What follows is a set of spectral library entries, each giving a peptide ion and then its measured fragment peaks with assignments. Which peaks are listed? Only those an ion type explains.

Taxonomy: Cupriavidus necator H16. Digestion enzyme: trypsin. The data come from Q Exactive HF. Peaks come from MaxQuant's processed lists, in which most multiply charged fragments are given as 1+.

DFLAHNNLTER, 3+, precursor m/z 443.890
102.055 30 immonium E
110.072 926 immonium H
112.087 42 immonium R-NH3
120.081 999 immonium F
158.093 50 y1-NH3
175.119 257 y1
181.108 86 internal AH-CO
209.104 188 internal AH
229.094 31 internal NN
235.108 858 a2
252.109 65 internal HN
263.103 82 b2
322.189 59 internal LAH
405.209 121 y3
518.295 55 y4
632.335 82 y5
746.379 209 y6
Estimated confidence: confident

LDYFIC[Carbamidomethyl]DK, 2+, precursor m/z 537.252
120.081 389 immonium F
129.102 348 y1-H2O
130.087 89 y1-NH3
133.043 67 immonium C(cam)
136.076 999 immonium Y
147.113 163 y1
201.124 211 a2
229.119 214 b2
262.137 95 y2
279.098 88 internal DY
283.144 162 internal YF-CO
311.137 67 internal YF
422.169 344 y3
535.255 209 y4
682.319 126 y5
845.375 84 y6
Estimated confidence: confident

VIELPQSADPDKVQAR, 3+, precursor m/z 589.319
101.071 35 immonium Q
175.119 61 y1
185.165 999 a2
198.124 136 internal PQ-CO
213.160 522 b2
215.139 166 internal IE-CO
216.099 25 internal QS
226.118 340 internal PQ
243.134 144 internal IE
246.156 33 y2
313.150 87 internal PQS
342.202 221 b3
374.216 56 y3
473.281 47 y4
499.214 149 internal PQSAD
543.781 24 y10++
601.377 65 y5
813.458 486 y7
928.479 53 y8
999.515 33 y9
1086.545 183 y10
1214.608 29 y11
1311.665 199 y12
Estimated confidence: confident